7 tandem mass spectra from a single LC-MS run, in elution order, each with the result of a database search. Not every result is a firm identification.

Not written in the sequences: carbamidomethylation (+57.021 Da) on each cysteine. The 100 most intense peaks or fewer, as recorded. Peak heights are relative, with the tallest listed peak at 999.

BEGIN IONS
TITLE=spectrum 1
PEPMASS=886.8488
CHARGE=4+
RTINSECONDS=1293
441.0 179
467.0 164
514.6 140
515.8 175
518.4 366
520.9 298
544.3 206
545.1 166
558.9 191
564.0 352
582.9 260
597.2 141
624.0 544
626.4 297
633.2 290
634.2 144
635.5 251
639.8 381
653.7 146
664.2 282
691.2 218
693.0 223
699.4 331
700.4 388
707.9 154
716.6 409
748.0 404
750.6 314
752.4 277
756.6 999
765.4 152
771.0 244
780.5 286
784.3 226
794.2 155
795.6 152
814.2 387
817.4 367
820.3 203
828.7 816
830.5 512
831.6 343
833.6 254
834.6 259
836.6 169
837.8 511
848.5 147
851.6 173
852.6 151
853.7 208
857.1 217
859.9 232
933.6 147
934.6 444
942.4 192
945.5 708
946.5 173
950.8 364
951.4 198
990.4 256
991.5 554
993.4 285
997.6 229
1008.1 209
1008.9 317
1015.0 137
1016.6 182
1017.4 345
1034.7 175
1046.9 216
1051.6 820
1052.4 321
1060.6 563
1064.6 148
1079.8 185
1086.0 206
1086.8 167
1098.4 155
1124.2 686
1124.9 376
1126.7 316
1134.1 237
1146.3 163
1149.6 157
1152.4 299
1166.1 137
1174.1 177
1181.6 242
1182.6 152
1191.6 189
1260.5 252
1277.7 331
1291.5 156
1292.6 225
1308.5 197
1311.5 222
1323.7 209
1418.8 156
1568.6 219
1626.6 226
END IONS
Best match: LRCNGDNDCGDFSDEDDCESEPRPPCRDR isolated at M+1
Probability: 85%
Formula: C135H207N47O58S4
Matched intensity: 28%
Taxon: Homo sapiens
Fragment matches:
b4: 544.3
y10++: 635.5
b6: 716.6
b13++ or y18+++: 756.6
b14++: 814.2
b7: 830.5
b7 M+1: 831.6
y13++: 837.8
b8: 945.5
b8 M+1: 946.5
b17++: 993.4
y16++: 1017.4
y17++: 1060.6
b28+++: 1124.2
y18++: 1134.1
b20++: 1181.6
y19++: 1191.6
b11-NH3: 1260.5
b11: 1277.7
b14: 1626.6

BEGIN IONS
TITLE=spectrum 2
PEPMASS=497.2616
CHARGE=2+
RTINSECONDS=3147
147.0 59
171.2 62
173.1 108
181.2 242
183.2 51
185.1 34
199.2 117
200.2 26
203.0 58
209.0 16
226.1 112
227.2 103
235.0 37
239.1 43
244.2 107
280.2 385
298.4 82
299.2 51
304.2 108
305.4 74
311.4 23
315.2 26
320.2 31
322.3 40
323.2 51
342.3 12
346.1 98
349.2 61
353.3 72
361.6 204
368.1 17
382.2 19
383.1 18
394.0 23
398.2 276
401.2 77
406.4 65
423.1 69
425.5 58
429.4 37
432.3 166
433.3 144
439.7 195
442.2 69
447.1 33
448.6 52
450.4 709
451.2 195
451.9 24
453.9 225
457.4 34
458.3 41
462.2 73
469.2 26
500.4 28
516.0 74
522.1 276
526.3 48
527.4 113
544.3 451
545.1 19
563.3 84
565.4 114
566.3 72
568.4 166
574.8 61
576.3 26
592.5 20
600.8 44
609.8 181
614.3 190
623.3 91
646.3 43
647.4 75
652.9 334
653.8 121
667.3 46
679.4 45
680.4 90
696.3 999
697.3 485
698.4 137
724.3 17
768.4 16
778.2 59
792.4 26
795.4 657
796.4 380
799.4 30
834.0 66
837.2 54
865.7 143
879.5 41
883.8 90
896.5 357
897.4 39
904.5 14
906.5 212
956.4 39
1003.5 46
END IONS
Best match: PTVMDFRK
Probability: 99%
Formula: C44H72N12O12S
Matched intensity: 47%
Taxon: Homo sapiens
Fragment matches:
a2: 171.2
b2-H2O: 181.2
b2: 199.2
b3-H2O: 280.2
a4: 401.2
y3-H2O: 432.3
y3: 450.4
y3 M+1: 451.2
b5-H2O: 526.3
b5: 544.3
b5 M+1: 545.1
y4: 565.4
y5-NH3: 679.4
y5: 696.3
y5 M+1: 697.3
y6: 795.4
y6 M+1: 796.4
y7-NH3: 879.5
y7: 896.5
y7 M+1: 897.4

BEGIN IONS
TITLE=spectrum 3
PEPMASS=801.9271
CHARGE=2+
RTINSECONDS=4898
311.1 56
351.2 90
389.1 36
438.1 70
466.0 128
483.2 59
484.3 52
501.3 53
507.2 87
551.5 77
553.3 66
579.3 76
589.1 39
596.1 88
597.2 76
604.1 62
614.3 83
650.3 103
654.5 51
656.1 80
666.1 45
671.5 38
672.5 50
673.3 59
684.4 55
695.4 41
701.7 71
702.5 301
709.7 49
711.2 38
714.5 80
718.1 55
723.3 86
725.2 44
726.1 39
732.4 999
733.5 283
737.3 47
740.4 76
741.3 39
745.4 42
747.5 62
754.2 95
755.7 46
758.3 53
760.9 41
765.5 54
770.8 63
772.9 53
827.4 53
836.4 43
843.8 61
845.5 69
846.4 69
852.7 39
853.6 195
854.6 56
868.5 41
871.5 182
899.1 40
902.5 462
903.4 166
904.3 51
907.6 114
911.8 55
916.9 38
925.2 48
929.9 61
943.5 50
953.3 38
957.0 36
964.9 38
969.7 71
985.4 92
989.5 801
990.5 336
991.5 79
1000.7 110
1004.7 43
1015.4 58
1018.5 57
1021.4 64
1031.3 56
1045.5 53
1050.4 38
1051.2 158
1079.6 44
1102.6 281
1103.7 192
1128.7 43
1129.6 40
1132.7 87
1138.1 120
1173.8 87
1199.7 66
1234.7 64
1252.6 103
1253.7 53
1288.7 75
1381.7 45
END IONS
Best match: LSNN[Deamidated]ALSGLPQGVFGK
Probability: 85%
Other candidates: LSN[Deamidated]NALSGLPQGVFGK, probability 15%
Formula: C71H115N19O23
Matched intensity: 54%
Taxon: Homo sapiens
Fragment matches (first sequence):
y3: 351.2
b5-H2O: 483.2
b5: 501.3
y5: 507.2
b6-H2O: 596.1
b6: 614.3
a7: 673.3
b7-NH3: 684.4
y7: 732.4
y7 M+1: 733.5
b8-H2O: 740.4
b8: 758.3
y8-H2O: 827.4
y8: 845.5
b9-H2O: 853.6
b9-H2O M+1: 854.6
b9: 871.5
y9: 902.5
y9 M+1: 903.4
y10: 989.5
y10 M+1: 990.5
b11-NH3: 1079.6
y11: 1102.6
y11 M+1: 1103.7
y12: 1173.8
b13-H2O: 1234.7
b13: 1252.6
b13 M+1: 1253.7
y13: 1288.7
b14-H2O: 1381.7

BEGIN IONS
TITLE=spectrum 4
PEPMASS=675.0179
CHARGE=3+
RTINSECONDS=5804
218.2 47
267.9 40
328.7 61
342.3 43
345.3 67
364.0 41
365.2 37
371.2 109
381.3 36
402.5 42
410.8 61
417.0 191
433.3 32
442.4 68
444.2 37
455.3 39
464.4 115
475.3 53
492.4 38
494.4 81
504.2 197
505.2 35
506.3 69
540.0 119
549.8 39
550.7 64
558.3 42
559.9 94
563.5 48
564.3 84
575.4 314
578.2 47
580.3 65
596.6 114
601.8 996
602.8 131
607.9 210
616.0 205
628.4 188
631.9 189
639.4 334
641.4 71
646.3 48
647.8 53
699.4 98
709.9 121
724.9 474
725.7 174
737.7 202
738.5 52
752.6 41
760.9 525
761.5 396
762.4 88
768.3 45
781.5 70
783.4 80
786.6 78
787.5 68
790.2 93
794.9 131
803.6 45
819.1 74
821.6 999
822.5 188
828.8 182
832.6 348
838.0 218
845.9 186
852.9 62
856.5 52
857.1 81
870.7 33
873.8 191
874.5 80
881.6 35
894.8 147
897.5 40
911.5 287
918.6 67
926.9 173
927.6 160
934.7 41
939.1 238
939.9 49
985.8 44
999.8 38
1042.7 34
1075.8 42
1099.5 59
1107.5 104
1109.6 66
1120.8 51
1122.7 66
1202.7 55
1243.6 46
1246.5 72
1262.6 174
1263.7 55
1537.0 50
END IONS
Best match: [Formyl]-LAVTTHGLPCLAWASAQAK
Probability: 85%
Formula: C90H143N25O26S
Matched intensity: 47%
Taxon: Homo sapiens
Fragment matches:
y2: 218.2
y4 or y8++: 417.0
y9-H2O++: 464.4
y5: 504.2
y5 M+1: 505.2
b10++: 540.0
y6-NH3: 558.3
y6: 575.4
b11++: 596.6
y11++: 601.8
y18+++: 628.4
b12++: 631.9
b13++: 724.9
y7: 761.5
y7 M+1: 762.4
b15-H2O++: 794.9
b8: 821.6
b8 M+1: 822.5
y8: 832.6
y16++: 856.5
b17-H2O++: 894.8
b9: 918.6
b18++: 939.1
y11: 1202.7
b12: 1262.6
b12 M+1: 1263.7

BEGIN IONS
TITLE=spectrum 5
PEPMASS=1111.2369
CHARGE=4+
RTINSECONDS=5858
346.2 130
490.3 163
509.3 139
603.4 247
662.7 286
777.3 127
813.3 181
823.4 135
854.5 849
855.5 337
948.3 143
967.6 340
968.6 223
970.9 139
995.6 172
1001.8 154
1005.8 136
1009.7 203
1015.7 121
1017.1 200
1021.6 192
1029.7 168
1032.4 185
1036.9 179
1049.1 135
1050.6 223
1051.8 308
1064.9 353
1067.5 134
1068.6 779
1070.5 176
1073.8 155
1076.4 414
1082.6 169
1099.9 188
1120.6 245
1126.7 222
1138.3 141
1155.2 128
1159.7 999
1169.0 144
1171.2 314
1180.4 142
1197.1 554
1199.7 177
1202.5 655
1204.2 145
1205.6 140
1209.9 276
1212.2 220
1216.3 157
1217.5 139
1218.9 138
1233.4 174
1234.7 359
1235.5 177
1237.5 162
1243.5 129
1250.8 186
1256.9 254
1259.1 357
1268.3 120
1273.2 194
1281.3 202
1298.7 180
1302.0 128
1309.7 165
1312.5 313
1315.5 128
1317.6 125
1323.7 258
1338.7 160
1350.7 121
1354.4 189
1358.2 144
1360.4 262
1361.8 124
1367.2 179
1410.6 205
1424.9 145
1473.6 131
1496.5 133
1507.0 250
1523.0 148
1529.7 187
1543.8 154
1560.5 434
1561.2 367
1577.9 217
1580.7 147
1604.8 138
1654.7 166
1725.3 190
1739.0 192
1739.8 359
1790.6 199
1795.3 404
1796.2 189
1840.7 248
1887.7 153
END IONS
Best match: QMLCTCLGN[Deamidated]GVSCQETAVTQTYGGNSNGEPCVLPFTYNGR
Probability: 55%
Other candidates: Q[Deamidated]MLCTCLGNGVSCQETAVTQTYGGNSNGEPCVLPFTYNGR, probability 10%; QMLCTCLGNGVSCQ[Deamidated]ETAVTQTYGGNSNGEPCVLPFTYNGR, probability 10%; QMLCTCLGNGVSCQETAVTQTYGGNSN[Deamidated]GEPCVLPFTYNGR, probability 10%
Taxon: Homo sapiens
Fragment matches (first sequence):
y3: 346.2
y4: 509.3
b6-NH3: 777.3
y7: 854.5
y7 M+1: 855.5
y8: 967.6
y8 M+1: 968.6
y19++: 1051.8
b20++: 1120.6
b21++: 1171.2
b23++: 1281.3
b24++: 1309.7
y11: 1323.7
b29++ or y28++: 1560.5
y32++ or b15: 1739.8
b33++: 1795.3
b16: 1840.7

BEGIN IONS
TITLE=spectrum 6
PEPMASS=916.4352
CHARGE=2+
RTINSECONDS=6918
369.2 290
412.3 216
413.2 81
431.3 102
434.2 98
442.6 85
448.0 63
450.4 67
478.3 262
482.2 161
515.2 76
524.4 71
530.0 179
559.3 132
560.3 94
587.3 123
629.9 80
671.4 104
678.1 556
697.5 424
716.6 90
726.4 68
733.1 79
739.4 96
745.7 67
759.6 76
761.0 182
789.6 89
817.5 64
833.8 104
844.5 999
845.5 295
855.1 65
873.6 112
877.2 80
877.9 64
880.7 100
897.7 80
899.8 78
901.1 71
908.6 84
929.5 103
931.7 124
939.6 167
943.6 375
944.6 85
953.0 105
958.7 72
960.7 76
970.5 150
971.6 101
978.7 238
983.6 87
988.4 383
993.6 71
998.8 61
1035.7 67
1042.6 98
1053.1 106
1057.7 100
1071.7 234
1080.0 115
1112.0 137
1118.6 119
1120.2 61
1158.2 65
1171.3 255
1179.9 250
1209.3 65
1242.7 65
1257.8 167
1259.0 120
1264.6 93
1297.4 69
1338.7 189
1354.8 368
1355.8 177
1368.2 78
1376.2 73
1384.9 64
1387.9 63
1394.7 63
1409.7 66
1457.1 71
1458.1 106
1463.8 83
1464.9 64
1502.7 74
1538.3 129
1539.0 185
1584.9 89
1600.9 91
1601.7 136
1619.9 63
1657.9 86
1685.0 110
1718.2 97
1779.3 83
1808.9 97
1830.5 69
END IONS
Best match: [Formyl]-MGNFPWQVFTNIHGR
Probability: 80%
Fragment matches:
y3: 369.2
a4: 450.4
b4: 478.3
y4: 482.2
y11++: 678.1
y6: 697.5
y7: 844.5
y7 M+1: 845.5
y8: 943.6
y8 M+1: 944.6
b8-H2O: 970.5
b8-H2O M+1: 971.6
b8: 988.4
y9: 1071.7
b9-NH3: 1118.6
y10: 1257.8
y10 M+1: 1259.0
y11: 1354.8
y11 M+1: 1355.8
b12: 1463.8
b12 M+1: 1464.9
b13: 1600.9
b14: 1657.9

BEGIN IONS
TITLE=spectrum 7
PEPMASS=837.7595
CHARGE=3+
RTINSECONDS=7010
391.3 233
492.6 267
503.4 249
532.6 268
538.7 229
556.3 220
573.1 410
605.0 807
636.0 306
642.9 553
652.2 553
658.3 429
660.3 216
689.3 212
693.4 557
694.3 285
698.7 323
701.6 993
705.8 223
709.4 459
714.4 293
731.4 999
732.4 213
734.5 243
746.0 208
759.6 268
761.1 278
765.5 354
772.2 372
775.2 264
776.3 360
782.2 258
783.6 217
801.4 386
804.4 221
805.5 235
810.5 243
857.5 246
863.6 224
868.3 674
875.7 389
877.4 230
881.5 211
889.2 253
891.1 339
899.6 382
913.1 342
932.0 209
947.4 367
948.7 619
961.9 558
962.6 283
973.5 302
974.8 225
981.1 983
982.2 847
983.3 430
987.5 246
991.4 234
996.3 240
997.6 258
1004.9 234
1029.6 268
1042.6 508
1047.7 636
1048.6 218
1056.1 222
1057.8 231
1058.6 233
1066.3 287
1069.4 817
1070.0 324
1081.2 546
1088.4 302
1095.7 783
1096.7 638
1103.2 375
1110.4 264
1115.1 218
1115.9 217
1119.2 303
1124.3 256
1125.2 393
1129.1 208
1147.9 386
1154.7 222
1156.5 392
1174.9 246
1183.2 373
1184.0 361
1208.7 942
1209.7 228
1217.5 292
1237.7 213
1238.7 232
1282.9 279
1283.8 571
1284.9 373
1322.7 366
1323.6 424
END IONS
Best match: [Formyl]-NFVASHIANILNSEELDIQDLK
Probability: 65%
Other candidates: NFVAS[Formyl]HIANILNSEELDIQDLK, probability 20%
Taxon: Homo sapiens
Fragment matches (first sequence):
y4: 503.4
b11++: 605.0
b13++: 705.8
y6-NH3: 714.4
y6: 731.4
y6 M+1: 732.4
b14-H2O++: 761.1
y13++: 765.5
b8: 868.3
b16++: 891.1
b17++: 948.7
y8: 973.5
b18++: 1004.9
b19++: 1069.4
b10: 1095.7
b10 M+1: 1096.7
b21++: 1183.2
b11: 1208.7
b11 M+1: 1209.7
b12: 1322.7

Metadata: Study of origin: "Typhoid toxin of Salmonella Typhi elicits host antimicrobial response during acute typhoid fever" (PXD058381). The sample under study is from Homo sapiens. Plasma immunodepleted of 14 abundant proteins (MARS-14), acetone precipitated, S-Trap trypsin digestion; nanoLC (125 min gradient, C18) on Orbitrap Elite, label-free quantification with MaxQuant. Digestion protease: trypsin. The fragmentation method was CID, and the measurements were made on LTQ Orbitrap Elite. Fragment m/z values are accurate only to about 0.5.